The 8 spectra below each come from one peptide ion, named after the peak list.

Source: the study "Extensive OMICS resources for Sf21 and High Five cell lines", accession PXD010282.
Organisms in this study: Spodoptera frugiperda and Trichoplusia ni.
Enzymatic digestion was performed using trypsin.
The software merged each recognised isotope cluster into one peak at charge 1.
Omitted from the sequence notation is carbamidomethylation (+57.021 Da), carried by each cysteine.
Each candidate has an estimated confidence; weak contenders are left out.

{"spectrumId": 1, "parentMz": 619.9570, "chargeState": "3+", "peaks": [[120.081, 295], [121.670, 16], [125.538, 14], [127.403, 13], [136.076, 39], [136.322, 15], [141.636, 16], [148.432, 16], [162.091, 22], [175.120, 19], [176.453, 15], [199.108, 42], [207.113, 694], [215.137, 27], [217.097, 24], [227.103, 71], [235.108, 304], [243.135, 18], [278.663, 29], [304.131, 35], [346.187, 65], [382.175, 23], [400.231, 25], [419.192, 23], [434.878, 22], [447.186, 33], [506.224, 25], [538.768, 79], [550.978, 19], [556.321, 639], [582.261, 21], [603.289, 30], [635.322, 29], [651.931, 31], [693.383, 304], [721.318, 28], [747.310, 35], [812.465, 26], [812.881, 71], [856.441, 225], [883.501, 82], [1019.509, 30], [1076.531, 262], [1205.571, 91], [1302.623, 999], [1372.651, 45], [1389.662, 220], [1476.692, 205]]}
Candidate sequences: {"SFFSSPEGYYHPLGGGR": 0.99}
Interpreted peaks:
120.081: immonium F
136.076: immonium Y
175.120: y1
199.108: int(PE-28)
207.113: a2
217.097: b2-18
227.103: int(PE)
235.108: b2
278.663: y6^2+
346.187: y4
382.175: b3
419.192: int(FSSP)
447.186: int(PEGY)
538.768: y10^2+
556.321: y6
603.289: y11^2+
693.383: y7
747.310: int(PEGYYH)
856.441: y8
1019.509: y9
1076.531: y10
1205.571: y11
1302.623: y12
1389.662: y13
1476.692: y14

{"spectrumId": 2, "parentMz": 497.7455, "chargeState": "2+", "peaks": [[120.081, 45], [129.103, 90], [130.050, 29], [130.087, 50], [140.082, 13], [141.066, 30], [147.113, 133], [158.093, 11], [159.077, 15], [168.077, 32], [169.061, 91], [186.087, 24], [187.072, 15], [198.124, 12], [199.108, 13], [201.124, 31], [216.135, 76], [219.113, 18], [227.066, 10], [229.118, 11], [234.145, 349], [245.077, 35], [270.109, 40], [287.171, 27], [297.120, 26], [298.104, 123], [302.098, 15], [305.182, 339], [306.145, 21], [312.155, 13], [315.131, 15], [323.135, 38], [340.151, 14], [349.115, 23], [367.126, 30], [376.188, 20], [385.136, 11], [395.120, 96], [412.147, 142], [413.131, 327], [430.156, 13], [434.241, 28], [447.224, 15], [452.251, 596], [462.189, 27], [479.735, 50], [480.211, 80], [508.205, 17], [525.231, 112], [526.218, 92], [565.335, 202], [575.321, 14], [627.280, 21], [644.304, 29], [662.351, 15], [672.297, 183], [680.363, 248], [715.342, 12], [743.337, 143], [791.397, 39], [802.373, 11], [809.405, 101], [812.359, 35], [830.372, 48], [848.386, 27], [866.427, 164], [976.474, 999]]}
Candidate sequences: {"QGEDIFASK": 0.99}
Interpreted peaks:
120.081: immonium F
129.103: y1-18
130.087: y1-17
141.066: int(AS-18)
147.113: y1
158.093: a2
159.077: int(AS)
168.077: b2-18
169.061: b2-17
186.087: b2
187.072: int(GE)
201.124: int(DI-28)
216.135: y2-18
219.113: int(FA)
227.066: int(ED-18)
229.118: int(DI)
234.145: y2
245.077: int(ED)
287.171: y3-18
297.120: b3-18
298.104: b3-17
302.098: int(GED)
305.182: y3
306.145: int(FAS)
315.131: b3
376.188: int(DIF)
412.147: b4-18
413.131: b4-17
430.156: b4
434.241: y4-18
447.224: int(DIFA)
452.251: y4
525.231: b5-18
526.218: b5-17
565.335: y5
662.351: y6-18
672.297: b6-18
680.363: y6
743.337: b7-18
791.397: y7-18
809.405: y7
830.372: b8-18
848.386: b8
866.427: y8

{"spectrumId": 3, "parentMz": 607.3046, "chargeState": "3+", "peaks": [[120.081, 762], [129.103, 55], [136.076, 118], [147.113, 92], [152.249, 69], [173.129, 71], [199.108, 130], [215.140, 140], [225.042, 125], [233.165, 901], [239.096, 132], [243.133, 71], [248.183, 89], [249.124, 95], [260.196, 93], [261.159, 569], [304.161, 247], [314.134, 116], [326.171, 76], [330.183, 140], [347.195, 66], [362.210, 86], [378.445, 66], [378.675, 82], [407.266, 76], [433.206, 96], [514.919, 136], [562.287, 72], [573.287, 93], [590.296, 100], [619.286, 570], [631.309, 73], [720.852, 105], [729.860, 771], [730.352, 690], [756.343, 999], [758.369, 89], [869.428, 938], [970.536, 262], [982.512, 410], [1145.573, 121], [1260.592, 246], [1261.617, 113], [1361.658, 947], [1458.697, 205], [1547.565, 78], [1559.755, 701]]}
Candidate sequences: {"LFTPTDYLLHWEER": 0.99}
Protein's organism: Trichoplusia ni
Interpreted peaks:
120.081: immonium F
136.076: immonium Y
199.108: int(TP)
233.165: a2
249.124: int(FT)
261.159: b2
304.161: y2
314.134: int(PTD)
362.210: b3
378.675: y5^2+
433.206: y3
573.287: y8^2+
619.286: y4
720.852: y11-18^2+
729.860: y11^2+
756.343: y5
869.428: y6
982.512: y7
1145.573: y8
1260.592: y9
1361.658: y10
1458.697: y11
1559.755: y12

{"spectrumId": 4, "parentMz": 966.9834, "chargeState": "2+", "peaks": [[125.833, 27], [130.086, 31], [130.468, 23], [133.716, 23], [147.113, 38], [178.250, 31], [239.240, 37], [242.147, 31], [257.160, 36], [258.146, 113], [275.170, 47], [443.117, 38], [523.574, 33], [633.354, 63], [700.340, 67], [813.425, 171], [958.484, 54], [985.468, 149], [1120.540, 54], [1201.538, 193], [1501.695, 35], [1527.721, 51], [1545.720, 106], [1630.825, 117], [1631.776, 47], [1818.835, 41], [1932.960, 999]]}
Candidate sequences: {"RDNTNVIGDSEVSGTIQK": 0.90}
Protein's organism: Trichoplusia ni
Interpreted peaks:
130.086: y1-17
147.113: y1
242.147: int(IQ)
257.160: y2-18
258.146: y2-17
275.170: y2
633.354: y6
700.340: b6
813.425: b7
958.484: precursor-17^2+
985.468: b9
1120.540: y11
1201.538: b11
1527.721: b15-18
1545.720: b15
1932.960: precursor

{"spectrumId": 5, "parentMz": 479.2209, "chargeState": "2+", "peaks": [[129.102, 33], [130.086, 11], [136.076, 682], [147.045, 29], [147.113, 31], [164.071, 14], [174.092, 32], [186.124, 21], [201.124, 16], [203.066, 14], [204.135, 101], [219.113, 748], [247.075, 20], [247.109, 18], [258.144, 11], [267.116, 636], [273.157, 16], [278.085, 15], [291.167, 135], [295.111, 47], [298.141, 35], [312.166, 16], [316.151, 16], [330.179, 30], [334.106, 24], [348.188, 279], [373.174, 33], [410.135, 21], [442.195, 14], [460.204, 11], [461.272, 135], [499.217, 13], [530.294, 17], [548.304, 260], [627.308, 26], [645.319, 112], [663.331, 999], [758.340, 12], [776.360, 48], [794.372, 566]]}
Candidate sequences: {"YMDSLGSGK": 0.99}
Interpreted peaks:
129.102: y1-18
130.086: y1-17
136.076: immonium Y
147.113: y1
186.124: y2-18
201.124: int(SL)
203.066: int(DS)
204.135: y2
247.075: int(MD)
258.144: int(SLG)
267.116: a2
273.157: y3-18
291.167: y3
295.111: b2
298.141: int(DSL-18)
316.151: int(DSL)
330.179: y4-18
334.106: int(MDS)
348.188: y4
373.174: int(DSLG)
410.135: b3
461.272: y5
530.294: y6-18
548.304: y6
645.319: y7-18
663.331: y7
776.360: y8-18
794.372: y8

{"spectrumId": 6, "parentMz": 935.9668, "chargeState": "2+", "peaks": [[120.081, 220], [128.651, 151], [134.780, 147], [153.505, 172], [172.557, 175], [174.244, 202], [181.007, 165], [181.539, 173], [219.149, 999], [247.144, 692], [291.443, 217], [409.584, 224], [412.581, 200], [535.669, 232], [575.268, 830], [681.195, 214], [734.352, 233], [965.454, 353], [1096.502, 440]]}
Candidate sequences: {"FVLSGGTLMIYNPDTDK": 0.90}
Protein's organism: Trichoplusia ni
Interpreted peaks:
120.081: immonium F
219.149: a2
247.144: b2
575.268: y5
965.454: y8
1096.502: y9

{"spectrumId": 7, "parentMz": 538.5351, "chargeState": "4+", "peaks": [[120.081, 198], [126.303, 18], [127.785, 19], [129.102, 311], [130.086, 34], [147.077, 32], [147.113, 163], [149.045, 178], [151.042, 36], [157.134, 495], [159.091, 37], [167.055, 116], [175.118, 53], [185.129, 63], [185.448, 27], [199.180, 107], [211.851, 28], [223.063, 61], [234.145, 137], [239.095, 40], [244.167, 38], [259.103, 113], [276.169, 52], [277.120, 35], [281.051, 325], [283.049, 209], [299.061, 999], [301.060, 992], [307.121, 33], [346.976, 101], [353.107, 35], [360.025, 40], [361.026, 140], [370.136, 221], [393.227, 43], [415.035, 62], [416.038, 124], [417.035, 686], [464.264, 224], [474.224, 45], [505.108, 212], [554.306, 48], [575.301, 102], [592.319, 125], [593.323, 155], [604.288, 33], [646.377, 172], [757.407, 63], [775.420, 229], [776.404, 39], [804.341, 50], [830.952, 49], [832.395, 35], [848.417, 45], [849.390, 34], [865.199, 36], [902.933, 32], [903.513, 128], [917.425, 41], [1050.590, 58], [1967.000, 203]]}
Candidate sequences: {"ALSSDQKEEIFKEGLELSK": 0.90}
Interpreted peaks:
120.081: immonium F
129.102: y1-18
130.086: y1-17
147.113: y1
157.134: a2
185.129: b2
234.145: y2
244.167: a3
474.224: b5
646.377: y6
757.407: y7-18
775.420: y7
903.513: y8
1050.590: y9
1967.000: y17

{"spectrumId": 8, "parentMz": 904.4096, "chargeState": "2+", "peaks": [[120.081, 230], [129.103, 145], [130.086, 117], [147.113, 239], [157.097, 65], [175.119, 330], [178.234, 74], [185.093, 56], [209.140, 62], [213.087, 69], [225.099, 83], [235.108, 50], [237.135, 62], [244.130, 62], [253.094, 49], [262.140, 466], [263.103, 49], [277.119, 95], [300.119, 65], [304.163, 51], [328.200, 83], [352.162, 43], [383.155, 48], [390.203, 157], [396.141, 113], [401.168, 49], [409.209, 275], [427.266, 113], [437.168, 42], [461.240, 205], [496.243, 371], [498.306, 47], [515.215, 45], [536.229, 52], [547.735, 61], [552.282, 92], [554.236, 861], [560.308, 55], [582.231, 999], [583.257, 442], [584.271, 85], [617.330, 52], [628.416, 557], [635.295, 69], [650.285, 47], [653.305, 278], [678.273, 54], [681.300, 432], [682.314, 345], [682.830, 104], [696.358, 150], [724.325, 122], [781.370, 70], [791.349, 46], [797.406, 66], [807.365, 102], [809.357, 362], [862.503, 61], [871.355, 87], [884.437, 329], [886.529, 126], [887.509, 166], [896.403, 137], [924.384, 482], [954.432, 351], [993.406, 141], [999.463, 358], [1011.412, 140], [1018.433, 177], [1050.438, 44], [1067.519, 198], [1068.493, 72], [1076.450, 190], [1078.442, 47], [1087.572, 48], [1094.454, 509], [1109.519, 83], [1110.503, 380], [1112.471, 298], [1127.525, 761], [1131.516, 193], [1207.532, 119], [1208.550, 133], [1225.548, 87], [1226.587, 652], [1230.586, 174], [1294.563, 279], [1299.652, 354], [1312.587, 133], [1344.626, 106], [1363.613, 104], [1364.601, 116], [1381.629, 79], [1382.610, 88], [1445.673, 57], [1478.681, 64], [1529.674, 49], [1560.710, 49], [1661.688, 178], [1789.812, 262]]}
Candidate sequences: {"(pyro)-QAFDHVQDSTLSSFDK": 0.99}
Protein's organism: Trichoplusia ni
Interpreted peaks:
120.081: immonium F
129.103: y1-18
130.086: y1-17
147.113: y1
209.140: int(HV-28)
225.099: int(DH-28)
235.108: int(SF)
237.135: int(HV)
244.130: y2-18
253.094: int(DH)
262.140: y2
263.103: int(FD)
352.162: int(DHV)
409.209: y3
437.168: int(SSFD)
496.243: y4
547.735: b10-18^2+
554.236: a5
582.231: b5
653.305: a6
681.300: b6
696.358: y6
791.349: b7-18
797.406: y7
809.357: b7
884.437: y8
924.384: b8
993.406: b9-18
999.463: y9
1011.412: b9
1094.454: b10-18
1109.519: y10-18
1110.503: y10-17
1112.471: b10
1127.525: y10
1207.532: b11-18
1225.548: b11
1226.587: y11
1294.563: b12-18
1312.587: b12
1478.681: y13